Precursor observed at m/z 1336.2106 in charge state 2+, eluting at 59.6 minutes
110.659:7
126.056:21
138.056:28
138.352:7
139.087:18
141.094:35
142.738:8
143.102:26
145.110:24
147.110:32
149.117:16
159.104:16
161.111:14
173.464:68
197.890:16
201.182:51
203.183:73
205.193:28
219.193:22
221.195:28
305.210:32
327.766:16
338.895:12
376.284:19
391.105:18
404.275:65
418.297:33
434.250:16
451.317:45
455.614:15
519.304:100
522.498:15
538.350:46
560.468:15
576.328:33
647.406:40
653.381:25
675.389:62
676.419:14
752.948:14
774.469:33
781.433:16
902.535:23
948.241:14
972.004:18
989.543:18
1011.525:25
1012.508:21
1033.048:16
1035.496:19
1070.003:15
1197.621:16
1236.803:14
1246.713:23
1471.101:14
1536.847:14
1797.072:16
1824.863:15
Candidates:
  (+304.21)-VDGVVQSSGILDSVTEQDSK(+304.21): 0.99
Modifications: an iTRAQ 8-plex tag on the N-terminus and an iTRAQ 8-plex tag on K20 | Elemental formula: C99[13C]14H191N29[15N]2O42 | Matched intensity: 41% | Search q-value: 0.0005 | Residues whose order the peaks leave open: S8-I10, L11-D12, S13-V14, T15-E16
Assignments: 305.210 = whole tag | 376.284 = a1 | 404.275 = b1 | 451.317 = y1 | 519.304 = b2 | 538.350 = y2 | 576.328 = b3 | 647.406 = a4 | 653.381 = y3 | 675.389 = b4 | 774.469 = b5 | 781.433 = y4 | 902.535 = b6 | 989.543 = b7 | 1011.525 = y6 | 1197.621 = y8 | 1246.713 = b10

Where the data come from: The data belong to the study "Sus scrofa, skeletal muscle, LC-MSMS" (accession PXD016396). Sample source (organism): Sus scrofa domesticus. Experimental condition: run type: fraction series; strain: Duroc x Landrace x Large White crossbred; material: longissimus dorsi skeletal muscle; multiplexed diets: control (1.31% lysine), lysine deficiency (0.83% lysine), lysine rescue, pooled reference; fraction: 10. Digested with trypsin. Which instrument and fragmentation? Orbitrap Fusion and HCD.